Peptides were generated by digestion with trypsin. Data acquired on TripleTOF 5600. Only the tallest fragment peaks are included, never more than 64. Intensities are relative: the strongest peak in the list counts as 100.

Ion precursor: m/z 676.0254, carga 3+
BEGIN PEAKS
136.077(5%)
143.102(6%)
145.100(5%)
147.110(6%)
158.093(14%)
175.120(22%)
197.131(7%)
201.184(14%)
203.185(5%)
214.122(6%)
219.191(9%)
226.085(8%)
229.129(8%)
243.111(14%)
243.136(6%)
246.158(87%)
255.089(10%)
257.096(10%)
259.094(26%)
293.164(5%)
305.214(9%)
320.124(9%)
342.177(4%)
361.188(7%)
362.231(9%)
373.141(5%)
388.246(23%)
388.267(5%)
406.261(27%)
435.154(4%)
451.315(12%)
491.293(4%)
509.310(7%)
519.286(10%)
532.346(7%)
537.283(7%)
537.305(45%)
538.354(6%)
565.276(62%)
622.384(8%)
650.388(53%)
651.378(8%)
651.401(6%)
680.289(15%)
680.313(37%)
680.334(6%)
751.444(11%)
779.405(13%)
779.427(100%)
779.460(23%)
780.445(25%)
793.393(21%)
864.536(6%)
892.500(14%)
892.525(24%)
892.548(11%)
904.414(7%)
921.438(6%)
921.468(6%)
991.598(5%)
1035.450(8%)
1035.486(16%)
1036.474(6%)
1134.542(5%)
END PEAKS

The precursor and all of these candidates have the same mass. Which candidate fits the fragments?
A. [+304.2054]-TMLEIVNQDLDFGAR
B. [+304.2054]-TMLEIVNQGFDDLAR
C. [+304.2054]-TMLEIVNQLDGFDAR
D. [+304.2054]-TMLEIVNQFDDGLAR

Result: C, [+304.2054]-TMLEIVNQLDGFDAR. Matched b and y ions stand at 13 for A, 12 for B, 15 for C and 12 for D.

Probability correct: 99%
Peak annotations: 779.43 [b4]; 246.16 [y2]; 565.28 [y5]; 650.39 [b3]; 537.31 [b2]; 406.26 [b1]; 175.12 [y1]; 793.39 [y7]; 1035.49 [y9]; 680.29 [y6]; 892.50 [b5]; 158.09 [y1-NH3]; 243.11 [internal NQ]; 519.29 [b2-H2O]; 320.12 [internal DGF]; 305.21 [whole tag]; 622.38 [a3]; 229.13 [y2-NH3]; 509.31 [a2]; 361.19 [y3]; 904.41 [y8-NH3]; 214.12 [internal VN]; 243.14 [internal LE]; 921.44 [y8]; 680.33 [y12-NH3 2+]; 991.60 [b6]; 1134.54 [y10]; 342.18 [internal VNQ]; 435.15 [internal DGFD]